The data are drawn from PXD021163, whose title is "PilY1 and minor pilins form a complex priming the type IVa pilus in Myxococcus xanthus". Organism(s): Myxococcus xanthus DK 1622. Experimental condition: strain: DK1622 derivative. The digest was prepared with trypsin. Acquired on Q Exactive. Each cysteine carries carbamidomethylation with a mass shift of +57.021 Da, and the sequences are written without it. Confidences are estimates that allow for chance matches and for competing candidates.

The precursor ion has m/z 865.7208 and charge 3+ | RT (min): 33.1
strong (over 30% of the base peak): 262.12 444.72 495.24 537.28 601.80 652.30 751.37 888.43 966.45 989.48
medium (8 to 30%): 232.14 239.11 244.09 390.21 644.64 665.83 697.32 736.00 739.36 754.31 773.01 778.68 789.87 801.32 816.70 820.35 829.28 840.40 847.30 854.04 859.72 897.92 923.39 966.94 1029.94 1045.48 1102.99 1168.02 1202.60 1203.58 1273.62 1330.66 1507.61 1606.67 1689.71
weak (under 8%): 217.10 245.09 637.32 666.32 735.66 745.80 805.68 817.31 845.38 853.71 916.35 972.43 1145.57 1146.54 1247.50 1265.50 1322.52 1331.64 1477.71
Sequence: FNEDGTHDTTFGAGGVTHVDFGTGR
Probability correct: 99%
Chemical formula: C111H159N33O40 | Theoretical neutral mass: 2594.1422 Da | Matched intensity: 81% | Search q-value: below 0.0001 | Observed mass: 2594.141 Da
Peak identities:
y2: 232.14
y4: 390.21
y5: 537.28
y6: 652.30
y7: 751.37
y8: 888.43
y8++: 444.72
y9: 989.48
y9++: 495.24
y11: 1145.57
y12: 1202.60
y12++: 601.80
y13: 1273.62
y13++: 637.32
y14: 1330.66
y14++: 665.83
y15: 1477.71
y15++: 739.36
y17++: 840.40
y18++: 897.92
y19++: 966.45
y21++: 1045.48
y22++: 1102.99
y22+++: 735.66
y23+++: 778.68
y24+++: 816.70
b2: 262.12
b7: 801.32
b8: 916.35
b11: 1265.50
b12: 1322.52
b15: 1507.61
b15++: 754.31
b16: 1606.67
b19++: 972.43
b20++: 1029.94
b2-NH3: 245.09
b11-H2O: 1247.50
b15-NH3++: 745.80
b17-H2O: 1689.71
p-H2O+++: 859.72
internal TH: 239.11
internal NE: 244.09